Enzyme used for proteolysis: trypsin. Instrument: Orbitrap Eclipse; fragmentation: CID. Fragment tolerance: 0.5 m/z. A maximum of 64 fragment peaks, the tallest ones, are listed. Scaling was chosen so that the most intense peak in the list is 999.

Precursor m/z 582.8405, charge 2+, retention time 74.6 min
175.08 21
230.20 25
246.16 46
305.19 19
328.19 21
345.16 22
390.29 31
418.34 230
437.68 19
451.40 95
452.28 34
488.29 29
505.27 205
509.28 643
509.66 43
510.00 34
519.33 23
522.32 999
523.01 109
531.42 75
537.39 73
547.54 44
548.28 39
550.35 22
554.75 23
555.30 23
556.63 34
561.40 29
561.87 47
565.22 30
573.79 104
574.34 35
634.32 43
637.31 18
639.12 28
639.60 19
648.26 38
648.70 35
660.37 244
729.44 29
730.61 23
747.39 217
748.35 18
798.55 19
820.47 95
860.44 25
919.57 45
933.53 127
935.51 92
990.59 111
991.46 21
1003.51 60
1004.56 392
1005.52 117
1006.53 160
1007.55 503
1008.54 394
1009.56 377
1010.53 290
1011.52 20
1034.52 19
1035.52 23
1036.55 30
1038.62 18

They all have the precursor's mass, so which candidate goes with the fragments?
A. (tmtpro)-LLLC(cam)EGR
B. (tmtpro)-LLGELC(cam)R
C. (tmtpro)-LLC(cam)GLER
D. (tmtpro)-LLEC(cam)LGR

D, which is (tmtpro)-LLEC(cam)LGR. How many b and y ions does each candidate match? 7 for A, 6 for B, 7 for C and 11 for D.

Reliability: secure, 99%
Interpreted peaks:
ion	m/z
y1	175.08
y3-NH3	328.19
y3	345.16
a1	390.29
b1	418.34
y4-NH3	488.29
y4	505.27
b2	531.42
precursor-H2O²⁺	573.79
y5	634.32
b3	660.37
y6-H2O	729.44
y6	747.39
y6 isotope	748.35
b4	820.47
b5	933.53
b6	990.59
b6 isotope	991.46